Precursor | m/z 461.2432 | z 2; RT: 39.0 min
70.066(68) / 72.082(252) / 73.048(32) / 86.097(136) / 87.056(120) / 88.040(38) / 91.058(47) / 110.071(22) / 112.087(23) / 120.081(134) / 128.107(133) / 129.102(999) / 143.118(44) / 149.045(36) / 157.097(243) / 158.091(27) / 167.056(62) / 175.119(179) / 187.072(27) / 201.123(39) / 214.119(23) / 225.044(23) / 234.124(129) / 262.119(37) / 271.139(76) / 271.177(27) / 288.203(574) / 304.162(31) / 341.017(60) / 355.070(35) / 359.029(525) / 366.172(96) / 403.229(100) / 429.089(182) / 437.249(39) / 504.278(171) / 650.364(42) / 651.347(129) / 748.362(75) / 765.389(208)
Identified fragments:
72.082	Imm-V
86.097	Imm-L/I
87.056	Imm-N
88.040	Imm-D
112.087	Imm-R-NH3
120.081	Imm-F
129.102	a(2)
157.097	b(2)
158.091	y(1)-NH3
175.119	y(1)
214.119	int VN
234.124	int NF-CO
262.119	int NF
271.139	b(3)
271.177	y(2)-NH3
288.203	y(2)
403.229	y(3)
504.278	y(4)
651.347	y(5)
748.362	y(6)-NH3
765.389	y(6)
Peptide call: GVNFTDLR (99%)
Modifications: none
Molecular formula: C40H64N12O13
Calculated monoisotopic mass: 920.4716 Da
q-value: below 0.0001
Species: Frankia alni
Measured neutral mass: 920.472 Da
Order not fixed by the main ion series: G1-V2

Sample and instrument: Source organism: Frankia alni ACN14a. The digesting enzyme was trypsin. Spectra were acquired on Q Exactive.